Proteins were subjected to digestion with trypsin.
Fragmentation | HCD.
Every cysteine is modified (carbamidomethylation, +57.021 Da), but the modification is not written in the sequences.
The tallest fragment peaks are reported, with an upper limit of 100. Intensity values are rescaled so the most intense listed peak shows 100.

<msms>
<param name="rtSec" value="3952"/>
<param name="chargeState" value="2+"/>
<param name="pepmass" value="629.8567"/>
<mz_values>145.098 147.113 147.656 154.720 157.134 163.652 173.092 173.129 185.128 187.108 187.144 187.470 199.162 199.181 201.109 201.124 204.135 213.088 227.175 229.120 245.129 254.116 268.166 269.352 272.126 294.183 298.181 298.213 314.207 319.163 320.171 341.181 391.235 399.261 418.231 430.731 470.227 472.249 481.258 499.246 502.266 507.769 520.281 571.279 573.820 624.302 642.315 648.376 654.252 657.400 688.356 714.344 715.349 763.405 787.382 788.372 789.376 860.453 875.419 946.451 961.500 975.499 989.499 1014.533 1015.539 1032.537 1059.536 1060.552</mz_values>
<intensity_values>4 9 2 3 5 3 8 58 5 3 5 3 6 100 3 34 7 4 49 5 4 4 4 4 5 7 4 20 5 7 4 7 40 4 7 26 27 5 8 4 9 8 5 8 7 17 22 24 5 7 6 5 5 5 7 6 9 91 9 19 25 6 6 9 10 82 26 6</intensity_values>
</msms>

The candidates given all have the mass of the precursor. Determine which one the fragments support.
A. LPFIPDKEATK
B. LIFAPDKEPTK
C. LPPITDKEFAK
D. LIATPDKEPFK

Candidate D.

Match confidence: 99%
Fragment ions:
  145.098 int AT-CO
  147.113 y_1
  157.134 int IA-CO
  173.092 int AT
  185.128 int IA
  199.181 a_2
  213.088 int PD
  227.175 b_2
  245.129 int PF
  294.183 y_2
  298.213 b_3
  341.181 int PDK
  391.235 y_3
  399.261 b_4
  430.731 y_7^2
  470.227 int PDKE
  472.249 y_8-H2O^2
  481.258 y_8^2
  502.266 y_4-H2O
  507.769 y_9-H2O^2
  520.281 y_4
  648.376 y_5
  714.344 int PDKEPF
  763.405 y_6
  860.453 y_7
  961.500 y_8
  1014.533 y_9-H2O
  1015.539 y_9-H2O M+1
  1032.537 y_9
Likely interfering peptide: TVLANDEVVDGK, charge 2, m/z 630.33; its peaks: b_2 201.124, y_2 204.135, b_3 314.207, y_3 319.163, y_4 418.231, y_9 946.451, y_10 1059.536